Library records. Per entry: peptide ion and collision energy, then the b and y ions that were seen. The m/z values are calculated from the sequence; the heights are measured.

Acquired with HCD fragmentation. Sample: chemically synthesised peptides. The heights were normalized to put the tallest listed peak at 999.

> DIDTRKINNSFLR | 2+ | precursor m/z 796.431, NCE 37
175.119[340] = y1
229.118[60] = b2
288.203[30] = y2
344.145[40] = b3
435.271[20] = y3
445.193[20] = b4
496.288[30] = y8 2+
522.303[40] = y4
574.338[30] = y9 2+
601.294[30] = b5
624.862[999] = y10 2+
636.346[40] = y5
682.376[40] = y11 2+
729.389[20] = b6
738.918[180] = y12 2+
750.389[130] = y6
863.473[130] = y7
956.516[20] = b8
991.568[170] = y8
1304.659[10] = b11

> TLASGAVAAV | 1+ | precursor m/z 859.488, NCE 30
189.123[254] = y2
215.139[270] = b2
286.176[174] = b3
373.208[143] = b4
501.267[999] = b6
600.335[476] = b7
671.372[476] = b8
742.409[254] = b9

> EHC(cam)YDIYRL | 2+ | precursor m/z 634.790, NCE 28
267.109[629] = b2
288.203[60] = y2
427.139[190] = b3
451.266[170] = y3
501.739[20] = y7 2+
564.350[270] = y4
569.243[240] = b8 2+
570.269[460] = y8 2+
590.203[20] = b4
679.377[270] = y5
705.230[40] = b5
818.314[20] = b6
842.441[460] = y6
1002.471[999] = y7

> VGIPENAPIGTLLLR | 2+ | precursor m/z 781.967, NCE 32
157.097[20] = b2
175.119[70] = y1
270.181[30] = b3
288.203[40] = y2
401.287[20] = y3
441.792[60] = y8 2+
477.311[10] = y9 2+
514.371[20] = y4
615.419[10] = y5
647.380[480] = y12 2+
672.440[120] = y6
681.357[30] = b7
703.922[30] = y13 2+
785.524[50] = y7
882.577[999] = y8
953.614[170] = y9
1067.657[280] = y10
1196.700[90] = y11
1293.753[320] = y12

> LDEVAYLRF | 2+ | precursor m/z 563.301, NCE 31
166.086[20] = y1
229.118[589] = b2
299.671[10] = y4 2+
322.187[90] = y2
335.190[20] = y5 2+
358.161[480] = b3
435.271[170] = y3
457.229[70] = b4
528.266[20] = b5
598.335[370] = y4
669.372[999] = y5
768.440[370] = y6
897.483[390] = y7
1012.510[440] = y8

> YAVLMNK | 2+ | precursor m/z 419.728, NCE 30
147.113[759] = y1
235.108[999] = b2
261.156[789] = y2
302.678[20] = y5 2+
334.176[140] = b3
392.196[709] = y3
505.280[749] = y4
604.349[969] = y5
675.386[659] = y6